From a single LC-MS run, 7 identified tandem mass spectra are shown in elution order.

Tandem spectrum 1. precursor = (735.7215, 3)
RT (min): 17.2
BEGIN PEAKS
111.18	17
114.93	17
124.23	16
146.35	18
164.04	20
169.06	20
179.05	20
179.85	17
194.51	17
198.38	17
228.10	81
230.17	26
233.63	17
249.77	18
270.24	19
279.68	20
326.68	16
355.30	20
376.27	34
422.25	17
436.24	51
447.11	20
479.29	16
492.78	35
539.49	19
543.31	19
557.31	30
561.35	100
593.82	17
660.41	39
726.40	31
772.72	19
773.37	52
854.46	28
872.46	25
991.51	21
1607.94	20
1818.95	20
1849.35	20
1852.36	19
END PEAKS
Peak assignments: {"y3": 561.35, "b12^2": 773.37, "b6^2": 436.24, "y4": 660.41, "b7^2": 492.78, "y1": 376.27, "b5-NH3": 726.40, "b8^2": 557.31, "b6-NH3": 854.46, "tag ion": 230.17, "y7": 991.51}
Best hit: [TMT6plex]-SRGNVQLETSEDVGQK[TMT6plex], good
PTMs: a TMT 6/10/11-plex tag on the N-terminus and a TMT 6/10/11-plex tag on K16; Mass error: -17.0 ppm; Explained intensity: 42%; Order taken from the database: S1-Q6, S10-D12, G14-Q15

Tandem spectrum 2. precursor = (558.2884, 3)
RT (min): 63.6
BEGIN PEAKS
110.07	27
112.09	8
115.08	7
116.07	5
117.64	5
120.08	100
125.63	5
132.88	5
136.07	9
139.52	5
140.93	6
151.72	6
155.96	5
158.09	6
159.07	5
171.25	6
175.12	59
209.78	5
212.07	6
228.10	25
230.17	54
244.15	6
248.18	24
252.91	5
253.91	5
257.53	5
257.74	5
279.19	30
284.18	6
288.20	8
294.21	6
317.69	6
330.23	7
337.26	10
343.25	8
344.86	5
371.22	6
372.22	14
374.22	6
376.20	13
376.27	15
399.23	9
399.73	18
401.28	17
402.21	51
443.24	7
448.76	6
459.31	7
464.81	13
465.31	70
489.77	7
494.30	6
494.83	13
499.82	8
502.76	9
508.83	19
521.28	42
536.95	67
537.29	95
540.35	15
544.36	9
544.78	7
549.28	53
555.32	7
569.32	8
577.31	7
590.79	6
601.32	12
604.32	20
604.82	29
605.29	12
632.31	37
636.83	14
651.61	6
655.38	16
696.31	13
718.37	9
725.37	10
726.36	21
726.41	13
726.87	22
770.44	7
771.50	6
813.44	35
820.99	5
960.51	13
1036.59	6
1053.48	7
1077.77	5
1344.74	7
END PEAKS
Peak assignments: {"imm. F": 120.08, "precursor-CH4SO^3 iso1": 537.29, "precursor-CH4SO^3": 536.95, "y1": 175.12, "tag ion": 230.17, "b3": 549.28, "b2": 402.21, "a3": 521.28, "b4-CH4SO": 632.31, "y7-NH3": 813.44, "y4^2": 279.19, "y3": 401.28, "y5-NH3": 655.38, "y4-NH3": 540.35, "y6^2": 372.22, "b4": 696.31, "y6-NH3": 726.41, "y8-NH3": 960.51, "imm. R-NH3": 112.09, "y2": 288.20, "a2": 374.22, "y1-NH3": 158.09}
Best hit: [TMT6plex]-GDFM[Oxidation]FSADRLIR, firm
PTMs: a TMT 6/10/11-plex tag on the N-terminus and oxidation on M4; Mass error: -10.3 ppm; Explained intensity: 52%; Order taken from the database: G1-D2, F5-S6, A7-D8

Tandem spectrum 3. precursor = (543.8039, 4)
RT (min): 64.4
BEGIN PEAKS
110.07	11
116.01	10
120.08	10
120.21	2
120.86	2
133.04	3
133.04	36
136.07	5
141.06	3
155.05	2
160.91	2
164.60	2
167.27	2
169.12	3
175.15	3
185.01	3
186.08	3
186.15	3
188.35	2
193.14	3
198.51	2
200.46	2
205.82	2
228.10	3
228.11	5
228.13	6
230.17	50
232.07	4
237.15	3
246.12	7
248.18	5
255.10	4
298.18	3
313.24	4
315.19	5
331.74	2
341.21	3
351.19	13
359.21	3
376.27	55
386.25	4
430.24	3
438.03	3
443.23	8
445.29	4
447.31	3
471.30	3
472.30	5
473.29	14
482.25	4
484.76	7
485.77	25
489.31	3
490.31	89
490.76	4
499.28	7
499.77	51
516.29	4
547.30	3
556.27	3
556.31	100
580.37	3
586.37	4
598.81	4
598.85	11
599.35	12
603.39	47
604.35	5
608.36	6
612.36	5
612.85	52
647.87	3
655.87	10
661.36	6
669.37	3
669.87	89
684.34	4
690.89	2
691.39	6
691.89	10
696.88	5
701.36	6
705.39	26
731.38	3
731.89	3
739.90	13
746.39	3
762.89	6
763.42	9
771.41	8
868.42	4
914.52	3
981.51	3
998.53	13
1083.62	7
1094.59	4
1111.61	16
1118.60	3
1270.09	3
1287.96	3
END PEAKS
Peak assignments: {"b8^2": 556.31, "y2": 490.31, "b10^2": 669.87, "y1": 376.27, "b9^2": 612.85, "b7^2": 499.77, "tag ion": 230.17, "y3": 603.39, "imm. C(cam)": 133.04, "b11^2": 705.39, "b8": 1111.61, "y2-NH3": 473.29, "b7": 998.53, "b4^2": 351.19, "y4": 763.42, "b6^2": 443.23, "a8": 1083.62, "b10-NH3^2": 661.36, "b4": 701.36, "int. IN": 228.13, "b11-NH3^2": 696.88, "y2-H2O": 472.30, "b6-NH3": 868.42, "b4-NH3": 684.34, "b8-NH3": 1094.59, "y3-NH3": 586.37, "int. AC[Carbamidomethyl]": 232.07, "b7-H2O^2": 490.76, "b7-NH3": 981.51, "b2": 430.24, "y4-NH3": 746.39, "b8-H2O^2": 547.30, "int. LIN": 341.21, "y2-NH3^2": 237.15, "int. NA": 186.08, "b1": 359.21}
Best hit: [TMT6plex]-EARDPSLLINAC[Carbamidomethyl]LNK[TMT6plex], firm
PTMs: a TMT 6/10/11-plex tag on the N-terminus, carbamidomethylation on C12 and a TMT 6/10/11-plex tag on K15; Mass error: -12.6 ppm; Explained intensity: 71%; Order taken from the database: R3-D4, P5-S6

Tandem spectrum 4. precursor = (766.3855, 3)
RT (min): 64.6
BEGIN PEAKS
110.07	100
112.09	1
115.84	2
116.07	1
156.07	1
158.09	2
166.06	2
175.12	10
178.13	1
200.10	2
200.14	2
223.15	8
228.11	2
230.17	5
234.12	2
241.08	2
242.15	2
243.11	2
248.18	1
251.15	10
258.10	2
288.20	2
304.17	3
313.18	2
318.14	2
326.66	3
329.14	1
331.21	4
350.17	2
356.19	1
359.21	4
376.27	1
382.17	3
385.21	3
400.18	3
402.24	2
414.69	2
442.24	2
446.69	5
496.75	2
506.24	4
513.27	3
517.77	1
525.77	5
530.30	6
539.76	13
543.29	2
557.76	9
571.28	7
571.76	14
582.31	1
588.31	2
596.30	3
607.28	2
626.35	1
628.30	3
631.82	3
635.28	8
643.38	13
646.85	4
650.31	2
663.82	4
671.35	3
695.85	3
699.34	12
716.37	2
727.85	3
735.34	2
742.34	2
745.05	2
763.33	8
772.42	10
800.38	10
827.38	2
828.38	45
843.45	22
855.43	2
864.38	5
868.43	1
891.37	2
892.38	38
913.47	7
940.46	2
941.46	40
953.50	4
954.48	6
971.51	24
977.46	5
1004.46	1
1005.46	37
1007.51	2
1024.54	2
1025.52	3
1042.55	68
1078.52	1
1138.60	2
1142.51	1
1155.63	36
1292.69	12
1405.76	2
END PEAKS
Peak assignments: {"imm. H": 110.07, "y9": 1042.55, "b5-CH4SO": 828.38, "b6-CH4SO": 941.46, "b5": 892.38, "b6": 1005.46, "y10": 1155.63, "y8": 971.51, "y7": 843.45, "b7^2": 571.76, "y5": 643.38, "b4-CH4SO": 699.34, "y11": 1292.69, "y1": 175.12, "int. LH": 251.15, "y6": 772.42, "b3": 635.28, "int. LH-CO": 223.15, "b4": 763.33, "b3-CH4SO": 571.28, "y8-NH3": 954.48, "y4": 530.30, "a5": 864.38, "a6": 977.46, "tag ion": 230.17, "a1": 331.21, "b9^2": 663.82, "y11^2": 646.85, "b2": 506.24, "y8-H2O": 953.50, "b1": 359.21, "y9-NH3": 1025.52, "y9-NH3^2": 513.27, "y3-NH3": 385.21, "b8^2": 628.30, "b10^2": 727.85, "int. AQAE": 400.18, "int. AQ": 200.10, "y1-NH3": 158.09, "int. EQ": 258.10, "y10-NH3": 1138.60, "int. IQ": 242.15, "y12": 1405.76, "y2": 288.20, "y3": 402.24, "a4": 735.34, "precursor-CH4SO^3": 745.05, "int. QN": 243.11, "int. LAQ": 313.18, "y9-H2O": 1024.54, "a3": 607.28, "b2-CH4SO": 442.24, "int. QAE": 329.14, "int. IQN": 356.19, "b7": 1142.51, "b7-CH4SO": 1078.52, "imm. R-NH3": 112.09, "y5-NH3": 626.35}
Best hit: [TMT6plex]-EM[Oxidation]EQELHLAQAEIQNLR, firm
PTMs: a TMT 6/10/11-plex tag on the N-terminus and oxidation on M2; Mass error: -14.7 ppm; Explained intensity: 84%; Order taken from the database: none

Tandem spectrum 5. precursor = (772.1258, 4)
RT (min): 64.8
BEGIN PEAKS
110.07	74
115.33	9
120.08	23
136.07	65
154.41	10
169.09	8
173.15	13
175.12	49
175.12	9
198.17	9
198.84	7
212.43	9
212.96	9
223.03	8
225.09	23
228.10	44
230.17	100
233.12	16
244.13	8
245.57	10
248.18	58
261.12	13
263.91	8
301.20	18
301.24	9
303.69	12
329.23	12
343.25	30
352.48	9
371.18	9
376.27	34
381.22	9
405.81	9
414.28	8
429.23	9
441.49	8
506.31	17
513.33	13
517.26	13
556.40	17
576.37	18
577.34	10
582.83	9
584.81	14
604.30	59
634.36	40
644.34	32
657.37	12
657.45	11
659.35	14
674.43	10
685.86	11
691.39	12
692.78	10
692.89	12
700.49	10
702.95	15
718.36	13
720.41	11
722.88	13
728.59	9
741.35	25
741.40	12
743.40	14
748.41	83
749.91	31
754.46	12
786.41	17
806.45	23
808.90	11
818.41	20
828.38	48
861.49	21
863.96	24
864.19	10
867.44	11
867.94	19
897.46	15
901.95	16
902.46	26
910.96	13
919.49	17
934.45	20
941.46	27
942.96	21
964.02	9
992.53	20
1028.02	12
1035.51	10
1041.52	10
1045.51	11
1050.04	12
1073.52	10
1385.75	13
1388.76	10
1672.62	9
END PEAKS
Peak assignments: {"tag ion": 230.17, "imm. H": 110.07, "imm. Y": 136.07, "y6": 604.30, "y1": 175.12, "y8": 828.38, "b9^2": 644.34, "y9": 941.46, "y7": 741.35, "b14^2": 942.96, "b14-NH3^2": 934.45, "b1": 301.20, "b6": 919.49, "y5": 517.26, "b4": 691.39, "b12-H2O^2": 808.90, "b3": 577.34, "y7^2": 371.18, "b2": 414.28}
Best hit: [TMT6plex]-AIYNIDRPDM[Oxidation]ISYSPYISHSAVGDR, firm
PTMs: a TMT 6/10/11-plex tag on the N-terminus and oxidation on M10; Mass error: -14.1 ppm; Explained intensity: 34%; Order taken from the database: I5-D6, R7-D9, M10-S14, P15-Y16, A21-D24

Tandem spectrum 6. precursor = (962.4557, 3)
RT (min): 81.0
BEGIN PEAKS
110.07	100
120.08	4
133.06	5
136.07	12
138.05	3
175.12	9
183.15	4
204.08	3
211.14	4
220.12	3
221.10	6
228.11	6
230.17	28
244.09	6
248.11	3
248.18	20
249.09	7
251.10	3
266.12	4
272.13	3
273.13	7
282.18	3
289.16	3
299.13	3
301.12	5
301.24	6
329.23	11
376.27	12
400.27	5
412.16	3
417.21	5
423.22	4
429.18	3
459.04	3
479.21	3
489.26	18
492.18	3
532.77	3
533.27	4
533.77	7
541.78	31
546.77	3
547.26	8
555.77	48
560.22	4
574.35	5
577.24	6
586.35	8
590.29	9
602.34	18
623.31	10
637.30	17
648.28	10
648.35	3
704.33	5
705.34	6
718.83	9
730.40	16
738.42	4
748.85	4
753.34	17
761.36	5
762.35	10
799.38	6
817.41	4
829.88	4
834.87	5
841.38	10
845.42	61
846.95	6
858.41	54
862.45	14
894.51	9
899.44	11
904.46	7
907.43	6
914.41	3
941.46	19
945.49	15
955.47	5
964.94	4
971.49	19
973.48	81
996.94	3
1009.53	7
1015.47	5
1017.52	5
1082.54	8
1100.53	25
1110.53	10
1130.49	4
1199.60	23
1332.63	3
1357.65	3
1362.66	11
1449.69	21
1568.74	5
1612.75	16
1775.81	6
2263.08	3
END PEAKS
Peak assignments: {"imm. H": 110.07, "b6": 973.48, "b5": 845.42, "y8": 858.41, "b7^2": 555.77, "tag ion": 230.17, "y10": 1100.53, "y11": 1199.60, "y13": 1449.69, "y9": 971.49, "b2": 489.26, "b3": 602.34, "b10-H2O^2": 753.34, "b8^2": 637.30, "b4": 730.40, "y14": 1612.75, "a6": 945.49, "imm. Y": 136.07, "b1": 329.23, "y12": 1362.66, "y6": 648.28, "b10^2": 762.35, "y8-NH3": 841.38, "b7": 1110.53, "b9^2": 718.83, "y1": 175.12, "b7-NH3^2": 547.26, "a7": 1082.54, "int. HY-CO": 273.13, "y15": 1775.81, "int. QD": 244.09, "y5": 577.24, "a1": 301.24, "y4": 417.21, "b11-H2O^2": 834.87, "b6-H2O": 955.47, "y7": 761.36, "a3": 574.35, "int. HY": 301.12, "int. LP": 211.14, "int. QH": 266.12, "y5-NH3": 560.22, "int. LP-CO": 183.15, "b7-H2O^2": 546.77, "y3": 289.16, "int. PLA": 282.18, "y3-NH3": 272.13, "int. YS": 251.10, "int. QHY": 429.18, "int. SYVE": 479.21}
Best hit: [TMT6plex]-VC[Carbamidomethyl]LQDQHYYSYVELPLAC[Carbamidomethyl]QGGR, firm
PTMs: a TMT 6/10/11-plex tag on the N-terminus, carbamidomethylation on C2 and carbamidomethylation on C18; Mass error: -13.4 ppm; Explained intensity: 71%; Order taken from the database: none

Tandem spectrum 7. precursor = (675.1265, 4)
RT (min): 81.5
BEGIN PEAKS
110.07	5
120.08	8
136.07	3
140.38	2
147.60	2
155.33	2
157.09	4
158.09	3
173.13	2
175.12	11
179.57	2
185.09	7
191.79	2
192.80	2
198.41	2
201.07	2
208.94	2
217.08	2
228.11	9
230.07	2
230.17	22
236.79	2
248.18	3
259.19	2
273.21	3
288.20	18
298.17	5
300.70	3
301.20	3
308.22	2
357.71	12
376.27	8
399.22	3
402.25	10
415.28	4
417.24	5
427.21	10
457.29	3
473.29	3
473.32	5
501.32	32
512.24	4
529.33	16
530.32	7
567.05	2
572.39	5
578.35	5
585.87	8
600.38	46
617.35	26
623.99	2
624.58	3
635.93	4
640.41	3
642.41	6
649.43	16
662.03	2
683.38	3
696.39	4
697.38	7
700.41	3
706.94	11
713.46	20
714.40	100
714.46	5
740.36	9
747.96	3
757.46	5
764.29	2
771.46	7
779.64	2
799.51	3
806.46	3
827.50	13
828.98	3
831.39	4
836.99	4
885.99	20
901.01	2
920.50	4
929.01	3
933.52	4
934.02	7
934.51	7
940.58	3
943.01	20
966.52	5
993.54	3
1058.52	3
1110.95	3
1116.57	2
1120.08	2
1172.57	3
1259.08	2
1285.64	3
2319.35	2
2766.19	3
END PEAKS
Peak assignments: {"y6": 714.40, "b4": 600.38, "b3": 501.32, "y5": 617.35, "tag ion": 230.17, "b13^2": 943.01, "b5": 713.46, "b12^2": 885.99, "y2": 288.20, "b8^2": 649.43, "b6": 827.50, "y6^2": 357.71, "y1": 175.12, "b9^2": 706.94, "int. PSIE": 427.21, "b2": 402.25, "y4": 530.32, "y6-NH3": 697.38, "int. PS": 185.09, "b10^2": 771.46, "a4": 572.39, "a3": 473.32, "int. PSI": 298.17, "y3": 417.24, "y6-H2O": 696.39, "int. PS-CO": 157.09, "int. NIK[TMT6plex]D": 700.41, "b1": 301.20, "y1-NH3": 158.09, "int. K[TMT6plex]D": 473.29, "a1": 273.21, "b7": 940.58, "a6": 799.51, "int. ND": 230.07}
Best hit: [TMT6plex]-ATVVLNIK[TMT6plex]DENDNVPSIEIR, firm
PTMs: a TMT 6/10/11-plex tag on the N-terminus and a TMT 6/10/11-plex tag on K8; Mass error: -12.8 ppm; Explained intensity: 66%; Order taken from the database: N11-D12

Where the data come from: This sample is of Mus musculus origin. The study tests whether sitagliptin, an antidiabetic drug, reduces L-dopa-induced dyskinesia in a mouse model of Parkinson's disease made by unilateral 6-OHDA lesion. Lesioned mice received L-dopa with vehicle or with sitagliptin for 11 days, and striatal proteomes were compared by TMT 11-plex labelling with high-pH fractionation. Striatal proteins digested on S-Trap with trypsin/LysC, TMT 11-plex labelled, pooled, high-pH reversed-phase fractionated into 24 fractions; nanoLC on C18 with Orbitrap Exploris 240 plus FAIMS Pro (CV -45/-60), HCD MS/MS. Experimental condition: run type: fraction series; material: striatum; mixed conditions: vehicle + L-dopa and sitagliptin + L-dopa; fraction: fraction 05. Proteins were subjected to digestion with trypsin. The mass spectrometer used was Orbitrap Exploris 240, with HCD as the fragmentation method.